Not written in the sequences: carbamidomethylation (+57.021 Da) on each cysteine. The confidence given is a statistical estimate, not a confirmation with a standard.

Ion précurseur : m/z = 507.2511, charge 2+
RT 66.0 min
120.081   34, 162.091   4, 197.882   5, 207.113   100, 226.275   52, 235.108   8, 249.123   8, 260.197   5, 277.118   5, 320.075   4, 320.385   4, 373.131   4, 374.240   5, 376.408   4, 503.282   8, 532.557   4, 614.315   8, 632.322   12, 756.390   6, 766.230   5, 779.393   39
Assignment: SFFEENLK (0.99)
Modified residues: none
Chemical formula: C47H68N10O15
Calculated monoisotopic mass: 1012.4866 Da
Backbone bonds with an ion: 5 of 7
Species: Chlamydomonas reinhardtii
Neutral mass: 1012.488 Da
Stretches of unproven order: S1-F2, L7-K8
Peaks accounted for: 260.197 y2; 374.240 y3; 503.282 y4; 632.322 y5; 779.393 y6; 235.108 b2; 614.315 y5-H2O; 207.113 a2; 249.123 FE-CO internal; 277.118 FE internal; 120.081 imm F

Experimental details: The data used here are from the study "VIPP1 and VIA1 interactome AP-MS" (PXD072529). Species listed for the study: Synechocystis sp. PCC 6803 and Chlamydomonas reinhardtii. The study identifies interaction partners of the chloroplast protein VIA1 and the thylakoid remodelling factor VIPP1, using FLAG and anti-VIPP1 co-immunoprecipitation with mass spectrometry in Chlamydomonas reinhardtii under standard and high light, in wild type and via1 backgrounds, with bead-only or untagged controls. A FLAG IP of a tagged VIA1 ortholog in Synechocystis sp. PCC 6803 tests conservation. Sample conditions: extract: co-immunoprecipitation eluate, in-gel trypsin digest. Digestion enzyme: trypsin. Frag. method: HCD.